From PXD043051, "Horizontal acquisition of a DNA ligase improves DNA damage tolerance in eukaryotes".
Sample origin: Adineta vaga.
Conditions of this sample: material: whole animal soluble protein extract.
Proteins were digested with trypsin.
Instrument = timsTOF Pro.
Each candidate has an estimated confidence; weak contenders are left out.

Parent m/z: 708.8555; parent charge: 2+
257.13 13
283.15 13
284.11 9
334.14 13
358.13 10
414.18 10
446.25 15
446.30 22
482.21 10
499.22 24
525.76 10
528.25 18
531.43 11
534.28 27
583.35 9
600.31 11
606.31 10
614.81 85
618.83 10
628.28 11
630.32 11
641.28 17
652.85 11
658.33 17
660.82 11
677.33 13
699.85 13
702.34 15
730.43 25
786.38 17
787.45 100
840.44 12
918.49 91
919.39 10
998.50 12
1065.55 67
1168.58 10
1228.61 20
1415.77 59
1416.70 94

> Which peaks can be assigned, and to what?
446.30: y4, 583.35: y5 +H, 730.43: y6 +F, 787.45: y7 +G, 918.49: y8 +M, 1065.55: y9 +F, 1228.61: y10 +Y, 614.81: y10(2+), 658.33: y11(2+) +S, 499.22: b4, 606.31: y10-NH3(2+), 334.14: b3-H2O, 699.85: precursor-H2O(2+), 1416.70: precursor

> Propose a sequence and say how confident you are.
TSYFMGFHSVLK
Assignment confidence: 99%
Lower-ranked matches: none found

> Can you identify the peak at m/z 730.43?
Peak at m/z 730.43, assigned y6: the last 6 residues (FHSVLK), charge 1+.

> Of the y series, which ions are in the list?
y4, y5, y6, y7, y8, y9, y10 and y11.

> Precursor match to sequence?
Compared with the calculated m/z (708.8527), the error amounts to +4.0 ppm.

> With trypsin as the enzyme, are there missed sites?
Count: 0.